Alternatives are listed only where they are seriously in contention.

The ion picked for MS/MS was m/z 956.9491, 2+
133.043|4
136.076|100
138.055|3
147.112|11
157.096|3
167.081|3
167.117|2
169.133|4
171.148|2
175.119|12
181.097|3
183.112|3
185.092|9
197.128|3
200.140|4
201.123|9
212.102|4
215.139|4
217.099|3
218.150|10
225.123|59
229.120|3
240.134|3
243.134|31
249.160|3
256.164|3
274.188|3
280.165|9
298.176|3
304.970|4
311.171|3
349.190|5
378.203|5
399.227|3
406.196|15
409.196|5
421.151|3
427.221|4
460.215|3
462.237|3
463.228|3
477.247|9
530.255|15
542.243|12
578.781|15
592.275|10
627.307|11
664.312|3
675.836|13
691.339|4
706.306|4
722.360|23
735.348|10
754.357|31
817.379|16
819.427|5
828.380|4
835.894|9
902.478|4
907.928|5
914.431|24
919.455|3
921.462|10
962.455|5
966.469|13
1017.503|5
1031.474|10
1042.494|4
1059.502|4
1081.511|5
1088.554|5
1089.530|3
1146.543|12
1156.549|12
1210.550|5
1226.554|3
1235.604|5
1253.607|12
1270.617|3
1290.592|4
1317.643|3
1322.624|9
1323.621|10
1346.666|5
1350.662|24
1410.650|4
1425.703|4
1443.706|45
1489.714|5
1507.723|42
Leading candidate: [+42.0106]-SLYPSLEDM[+15.9949]KVDQMAK (90%)
PTMs: acetylation on the N-terminus and oxidation on M9
Formula: C82H133N19O29S2
Mass error: -6.4 ppm
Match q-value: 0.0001
Residues whose order the peaks leave open: S1-L2
Interpreted peaks: 136.076 is Y immonium, 147.112 is y1, 157.096 is PS-CO internal, 167.081 is PS-H2O internal, 185.092 is PS internal, 200.140 is y2-H2O, 201.123 is y2-NH3, 215.139 is a2, 218.150 is y2, 225.123 is b2-H2O, 243.134 is b2, 280.165 is PSL-H2O internal, 298.176 is PSL internal, 349.190 is y3, 378.203 is a3, 406.196 is b3, 427.221 is PSLE internal, 460.215 is y4-NH3, 477.247 is y4, 542.243 is PSLED internal, 592.275 is y5, 691.339 is y6, 722.360 is y13-CH4SO++, 754.357 is y13++, 819.427 is y7, 835.894 is y14++, 902.478 is y8-CH4SO, 966.469 is y8, 1017.503 is y9-CH4SO, 1081.511 is y9, 1146.543 is y10-CH4SO, 1210.550 is y10, 1323.621 is y11, 1346.666 is y12-CH4SO, 1410.650 is y12, 1443.706 is y13-CH4SO, 1489.714 is y13-H2O, 1507.723 is y13

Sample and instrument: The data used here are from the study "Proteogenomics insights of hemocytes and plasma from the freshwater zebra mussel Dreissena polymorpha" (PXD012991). Sample origin: Dreissena polymorpha. The protein sample was treated with trypsin for digestion. For these measurements the instrument was Q Exactive.